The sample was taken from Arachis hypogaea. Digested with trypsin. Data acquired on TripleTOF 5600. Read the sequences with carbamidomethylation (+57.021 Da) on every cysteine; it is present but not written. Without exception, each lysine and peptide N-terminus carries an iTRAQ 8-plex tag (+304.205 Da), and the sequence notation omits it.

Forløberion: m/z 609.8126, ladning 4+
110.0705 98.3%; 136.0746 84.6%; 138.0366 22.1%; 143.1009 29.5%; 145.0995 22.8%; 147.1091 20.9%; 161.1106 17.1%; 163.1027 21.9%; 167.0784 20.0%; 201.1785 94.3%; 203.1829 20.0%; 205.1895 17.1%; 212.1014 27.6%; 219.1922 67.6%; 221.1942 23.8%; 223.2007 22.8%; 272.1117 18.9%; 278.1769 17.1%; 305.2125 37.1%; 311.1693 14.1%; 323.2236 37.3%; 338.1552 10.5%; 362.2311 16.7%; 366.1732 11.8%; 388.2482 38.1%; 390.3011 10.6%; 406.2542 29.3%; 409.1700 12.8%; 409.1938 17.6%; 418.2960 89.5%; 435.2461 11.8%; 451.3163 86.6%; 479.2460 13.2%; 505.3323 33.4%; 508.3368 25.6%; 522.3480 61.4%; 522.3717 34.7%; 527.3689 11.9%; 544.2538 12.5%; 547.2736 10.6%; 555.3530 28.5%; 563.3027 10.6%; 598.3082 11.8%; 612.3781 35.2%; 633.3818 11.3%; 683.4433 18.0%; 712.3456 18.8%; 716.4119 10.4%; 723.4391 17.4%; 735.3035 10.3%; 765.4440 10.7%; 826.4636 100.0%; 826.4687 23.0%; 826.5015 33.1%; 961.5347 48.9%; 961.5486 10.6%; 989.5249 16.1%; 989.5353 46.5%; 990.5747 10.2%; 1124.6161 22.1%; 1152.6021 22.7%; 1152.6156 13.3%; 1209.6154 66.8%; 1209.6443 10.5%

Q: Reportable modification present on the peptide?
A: No, none to report.

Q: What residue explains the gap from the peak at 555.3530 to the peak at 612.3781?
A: The residue mass of glycine (G) is 57.0215, which matches the gap of 57.0251.

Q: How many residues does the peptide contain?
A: 16 residues in total.

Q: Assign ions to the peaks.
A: 451.3163 y(1); 522.3480 y(2); 765.4440 y(4); 418.2960 b(1); 555.3530 b(2); 278.1769 b(2)^2+; 612.3781 b(3); 826.4687 b(5); 989.5353 b(6); 1152.6021 b(7); 1209.6154 b(8); 505.3323 y(2)-17; 633.3818 y(3)-18; 712.3456 b(10)-18^2+; 390.3011 a(1); 527.3689 a(2); 961.5347 a(6); 110.0705 immonium H; 136.0746 immonium Y; 305.2125 intact tag

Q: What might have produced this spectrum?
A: IHGVDYYGMTETNEAK
Confidence: 99%